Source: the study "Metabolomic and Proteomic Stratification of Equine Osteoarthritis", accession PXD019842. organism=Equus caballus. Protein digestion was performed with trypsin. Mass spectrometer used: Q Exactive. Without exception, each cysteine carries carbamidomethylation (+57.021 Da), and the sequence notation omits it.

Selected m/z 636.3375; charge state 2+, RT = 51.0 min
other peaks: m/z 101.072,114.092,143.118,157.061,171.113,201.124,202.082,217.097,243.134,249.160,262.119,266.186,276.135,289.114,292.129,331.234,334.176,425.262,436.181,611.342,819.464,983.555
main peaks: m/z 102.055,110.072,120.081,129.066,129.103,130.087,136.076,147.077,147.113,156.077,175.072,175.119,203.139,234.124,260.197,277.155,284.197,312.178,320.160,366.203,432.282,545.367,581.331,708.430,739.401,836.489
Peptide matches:
1. SSNFQYITALK (near certain)
Formula: C58H90N14O18; Calculated monoisotopic mass: 1270.6558 Da; Source protein: Fibrinogen beta chain (FGB, F6PH38); Taxon: Equus caballus; Cleavage: one end was not made by the enzyme
Fragment annotation:
| m/z | ion |
|---|---|
| 136.076 | imm(Y) |
| 129.103 | y1-H2O |
| 120.081 | imm(F) |
| 147.113 | y1 |
| 432.282 | y4 |
| 708.430 | y6 |
| 147.077 | a2 |
| 234.124 | internal-NF-CO |
| 130.087 | y1-NH3 |
| 260.197 | y2 |
| 175.072 | b2 |
| 836.489 | y7 |
| 545.367 | y5 |
| 277.155 | internal-YI |
| 249.160 | internal-YI-CO |
| 101.072 | imm(Q) |
| 331.234 | y3 |
| 289.114 | b3 |
| 819.464 | y7-NH3 |
| 276.135 | internal-FQ |
| 202.082 | internal-SN |
| 262.119 | internal-NF |
| 157.061 | b2-H2O |
| 292.129 | internal-QY |
| 983.555 | y8 |
| 436.181 | b4 |